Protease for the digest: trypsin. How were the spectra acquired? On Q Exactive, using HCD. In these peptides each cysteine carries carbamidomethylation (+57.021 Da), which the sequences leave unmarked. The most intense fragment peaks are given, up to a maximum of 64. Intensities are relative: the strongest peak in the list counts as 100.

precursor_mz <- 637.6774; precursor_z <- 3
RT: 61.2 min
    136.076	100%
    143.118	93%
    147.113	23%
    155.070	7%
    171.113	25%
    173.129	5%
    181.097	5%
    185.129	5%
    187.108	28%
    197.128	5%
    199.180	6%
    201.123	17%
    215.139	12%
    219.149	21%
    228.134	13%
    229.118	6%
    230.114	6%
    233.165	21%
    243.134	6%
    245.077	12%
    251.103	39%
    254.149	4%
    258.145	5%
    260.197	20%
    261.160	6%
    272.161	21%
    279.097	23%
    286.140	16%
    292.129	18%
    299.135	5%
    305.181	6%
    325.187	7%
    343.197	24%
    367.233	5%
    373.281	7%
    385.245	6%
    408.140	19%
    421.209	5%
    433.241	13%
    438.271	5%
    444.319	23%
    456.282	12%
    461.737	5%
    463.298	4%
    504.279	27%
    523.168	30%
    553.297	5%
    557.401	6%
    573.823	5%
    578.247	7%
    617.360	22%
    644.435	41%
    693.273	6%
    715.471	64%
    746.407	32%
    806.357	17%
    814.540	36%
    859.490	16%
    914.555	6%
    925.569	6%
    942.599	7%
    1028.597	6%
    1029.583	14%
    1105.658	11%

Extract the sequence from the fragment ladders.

The 3+ precursor at m/z 637.6774 corresponds to a neutral mass of 1910.010 Da.

We read the y series from the C-terminus, starting from water plus a proton (19.018):
y1 147.113: +128.095 = K
y2 260.197: +113.084 = L/I
y3 373.281: +113.084 = L/I
y4 444.319: +71.038 = A
y5 557.401: +113.082 = L/I
y6 644.435: +87.034 = S
y7 715.471: +71.036 = A
y8 814.540: +99.069 = V
y9 942.599: +128.059 = Q
y10 1105.658: +163.059 = Y
Gap from the last y ion to MH+: 805.36 = a stretch of undetermined residues

Stepping through the b ions from the N-terminus, beginning from a proton (1.007):
b2 171.113: +170.106 = maybe A + V, or G + L/I; order not shown
b3 286.140: +115.027 = D
b5 578.247: +292.107 = maybe E + Y; order not shown
b6 693.273: +115.026 = D
b7 806.357: +113.084 = L/I

Putting the steps together: <170.106>D<292.107>DLYQVASLALLK. This is not a full sequence. Leu and Ile weigh the same, so both are written L.

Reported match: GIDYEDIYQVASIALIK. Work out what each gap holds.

170.106 = GI (calculated 170.106)
292.107 = YE (calculated 292.106)
Whole peptide: calculated 1910.004 Da, measured 1910.010.

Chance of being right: 0.99
Ion assignments:
- imm Y, 136.076
- a2, 143.118
- y1, 147.113
- b2, 171.113
- internal-SI-CO, 173.129
- internal-IA, 185.129
- internal-SI, 201.123
- internal-QV, 228.134
- internal-ID, 229.118
- internal-ED, 245.077
- internal-DY-CO, 251.103
- internal-ASI-H2O, 254.149
- a3, 258.145
- y2, 260.197
- internal-ASI, 272.161
- internal-DY, 279.097
- b3, 286.140
- internal-YQ, 292.129
- internal-ASIA, 343.197
- y3, 373.281
- internal-SIAL, 385.245
- internal-DYE, 408.140
- y4, 444.319
- internal-IYQV, 504.279
- internal-DYED, 523.168
- y5, 557.401
- b5, 578.247
- y6, 644.435
- b6, 693.273
- y7, 715.471
- b7, 806.357
- y8, 814.540
- y9-NH3, 925.569
- y9, 942.599
- y10, 1105.658